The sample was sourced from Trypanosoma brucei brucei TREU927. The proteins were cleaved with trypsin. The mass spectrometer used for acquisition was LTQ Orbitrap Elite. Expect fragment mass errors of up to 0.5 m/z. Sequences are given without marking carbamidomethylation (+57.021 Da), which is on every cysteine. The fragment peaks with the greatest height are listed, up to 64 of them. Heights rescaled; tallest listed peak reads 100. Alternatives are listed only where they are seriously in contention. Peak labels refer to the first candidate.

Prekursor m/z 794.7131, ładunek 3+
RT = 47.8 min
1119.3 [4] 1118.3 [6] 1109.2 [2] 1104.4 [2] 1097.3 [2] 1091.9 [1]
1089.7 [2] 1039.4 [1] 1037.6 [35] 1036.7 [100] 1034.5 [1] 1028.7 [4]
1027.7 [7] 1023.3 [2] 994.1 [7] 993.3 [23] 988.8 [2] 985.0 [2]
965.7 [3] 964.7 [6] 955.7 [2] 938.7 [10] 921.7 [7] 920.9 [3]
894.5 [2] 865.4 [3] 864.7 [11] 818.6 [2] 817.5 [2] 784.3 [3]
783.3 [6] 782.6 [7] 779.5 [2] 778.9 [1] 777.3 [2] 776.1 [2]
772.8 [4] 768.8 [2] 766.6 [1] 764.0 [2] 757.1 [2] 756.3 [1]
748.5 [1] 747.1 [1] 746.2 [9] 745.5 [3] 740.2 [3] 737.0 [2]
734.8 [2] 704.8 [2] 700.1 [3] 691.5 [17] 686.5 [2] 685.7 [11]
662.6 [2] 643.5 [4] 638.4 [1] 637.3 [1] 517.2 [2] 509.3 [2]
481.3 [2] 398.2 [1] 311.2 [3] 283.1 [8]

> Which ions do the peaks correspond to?
a2: 283.1
b2: 311.2
y17-H2O+++ or y17-NH3+++: 685.7
y17+++ or y10-NH3++: 691.5
y10++: 700.1
y5: 817.5
y13++: 864.7
y15++: 964.7
y16++: 993.3
y17++: 1036.7
y18++: 1118.3

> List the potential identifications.
1. FYSGSLESILHDTDRHYWR - 99%